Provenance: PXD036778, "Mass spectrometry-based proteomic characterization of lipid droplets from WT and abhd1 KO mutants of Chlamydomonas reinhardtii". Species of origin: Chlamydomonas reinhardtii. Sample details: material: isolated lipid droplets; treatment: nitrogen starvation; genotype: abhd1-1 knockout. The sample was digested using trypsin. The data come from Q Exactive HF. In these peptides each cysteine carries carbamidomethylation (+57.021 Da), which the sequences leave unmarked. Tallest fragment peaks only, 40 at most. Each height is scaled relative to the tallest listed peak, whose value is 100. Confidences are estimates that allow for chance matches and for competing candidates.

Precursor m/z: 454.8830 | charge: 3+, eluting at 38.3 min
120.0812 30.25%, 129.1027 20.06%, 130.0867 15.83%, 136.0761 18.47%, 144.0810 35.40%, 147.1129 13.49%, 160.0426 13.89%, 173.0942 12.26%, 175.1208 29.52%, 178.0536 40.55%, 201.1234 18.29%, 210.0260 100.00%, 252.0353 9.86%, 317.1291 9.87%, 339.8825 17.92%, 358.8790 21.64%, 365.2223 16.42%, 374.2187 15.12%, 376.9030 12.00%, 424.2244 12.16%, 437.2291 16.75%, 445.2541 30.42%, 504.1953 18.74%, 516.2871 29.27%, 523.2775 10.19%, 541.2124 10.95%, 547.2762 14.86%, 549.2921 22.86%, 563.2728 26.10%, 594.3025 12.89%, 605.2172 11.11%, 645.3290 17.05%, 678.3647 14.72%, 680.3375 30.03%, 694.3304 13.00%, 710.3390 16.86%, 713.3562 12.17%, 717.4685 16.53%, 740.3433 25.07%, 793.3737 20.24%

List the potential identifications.
EAM[Oxidation]EGALEAAAQR (almost certain, 99%)

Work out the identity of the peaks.
- y1+, 175.1208
- y3+, 374.2187
- y4+, 445.2541
- y5+, 516.2871
- y6+, 645.3290
- b6+, 605.2172
- a2+, 173.0942

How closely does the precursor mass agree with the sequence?
The m/z should be 454.8821 in theory, so the error is +1.9 ppm.

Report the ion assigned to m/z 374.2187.
m/z 374.2187 is y3+: the last 3 residues (AQR), charge 1+.

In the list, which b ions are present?
b6.

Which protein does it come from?
Uncharacterized protein (CHLRE_13g584850v5, A8HUC9), residues 216 to 228.